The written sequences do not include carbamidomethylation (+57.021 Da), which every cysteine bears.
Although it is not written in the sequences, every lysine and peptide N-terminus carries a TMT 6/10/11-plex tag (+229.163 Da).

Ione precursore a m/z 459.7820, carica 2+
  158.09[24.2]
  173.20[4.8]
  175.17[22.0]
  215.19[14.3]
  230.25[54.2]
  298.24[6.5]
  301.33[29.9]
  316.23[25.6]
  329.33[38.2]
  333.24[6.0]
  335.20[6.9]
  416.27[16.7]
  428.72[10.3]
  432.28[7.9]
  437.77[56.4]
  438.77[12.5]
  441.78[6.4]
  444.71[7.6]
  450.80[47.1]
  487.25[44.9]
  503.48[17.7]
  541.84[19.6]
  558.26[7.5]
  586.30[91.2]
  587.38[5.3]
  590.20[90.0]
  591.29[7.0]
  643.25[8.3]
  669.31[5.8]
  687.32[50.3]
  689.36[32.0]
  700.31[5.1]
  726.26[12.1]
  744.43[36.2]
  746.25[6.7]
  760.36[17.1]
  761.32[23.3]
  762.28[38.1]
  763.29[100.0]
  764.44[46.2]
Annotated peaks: 175.17 [y1 +R], 333.24 [y3 +TG], 432.28 [y4 +V], 503.48 [y5 +A], 590.20 [y6 +S], 329.33 [b1 +V], 416.27 [b2 +S], 487.25 [b3 +A], 586.30 [b4 +V], 687.32 [b5 +T], 744.43 [b6 +G], 158.09 [y1-NH3], 215.19 [y2-NH3], 316.23 [y3-NH3], 669.31 [b5-H2O], 726.26 [b6-H2O], 301.33 [a1], 450.80 [precursor-H2O++], 587.38 [b4 isotope], 591.29 [y6 isotope]
Interpretation: VSAVTGR
How sure: high
Alternative assignments: nothing close
PTMs: only the fixed ones
Formula: C36[13C]4H72N11[15N]O12
Calculated mass: 917.5497 Da
Precursor error: -0.3 ppm
Share of listed intensity explained: 56%
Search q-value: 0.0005
Measured neutral mass: 917.549 Da

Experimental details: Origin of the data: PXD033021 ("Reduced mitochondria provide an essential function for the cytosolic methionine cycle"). The biological material was derived from Paratrimastix pyriformis. The proteins were cleaved with trypsin. Which instrument and fragmentation? Orbitrap Fusion and CID. Low-resolution MS/MS; allow 0.5 m/z on fragment masses.